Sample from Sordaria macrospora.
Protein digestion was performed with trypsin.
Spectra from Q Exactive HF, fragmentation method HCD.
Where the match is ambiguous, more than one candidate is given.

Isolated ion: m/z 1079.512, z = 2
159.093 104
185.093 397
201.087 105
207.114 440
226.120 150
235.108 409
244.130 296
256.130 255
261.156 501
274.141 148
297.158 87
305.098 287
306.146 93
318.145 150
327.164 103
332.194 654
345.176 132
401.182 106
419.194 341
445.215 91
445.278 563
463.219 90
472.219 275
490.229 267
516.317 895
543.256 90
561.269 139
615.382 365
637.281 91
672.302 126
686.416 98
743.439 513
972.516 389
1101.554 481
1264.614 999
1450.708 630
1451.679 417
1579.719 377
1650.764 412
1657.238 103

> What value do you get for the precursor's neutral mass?
2157.009 Da, where the mass equals 2 times (m/z − 1.00728).

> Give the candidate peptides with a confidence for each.
AYTTAAEWYENDGAVALANK
Chance of being right: 0.99
Competing matches: none in contention

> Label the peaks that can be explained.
{"159.093": "Imm-W", "201.087": "int AE", "207.114": "a2", "235.108": "b2", "244.130": "y2-NH3", "256.130": "int TTA-H2O", "261.156": "y2", "274.141": "int TTA", "318.145": "b3-H2O", "332.194": "y3", "345.176": "int TTAA", "419.194": "b4-H2O", "445.278": "y4", "490.229": "b5-H2O", "516.317": "y5", "561.269": "b6-H2O", "615.382": "y6", "686.416": "y7", "743.439": "y8", "972.516": "y10", "1101.554": "y11", "1264.614": "y12", "1450.708": "y13", "1579.719": "y14", "1650.764": "y15"}

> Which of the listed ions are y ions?
y2, y3, y4, y5, y6, y7, y8, y10, y11, y12, y13, y14 and y15.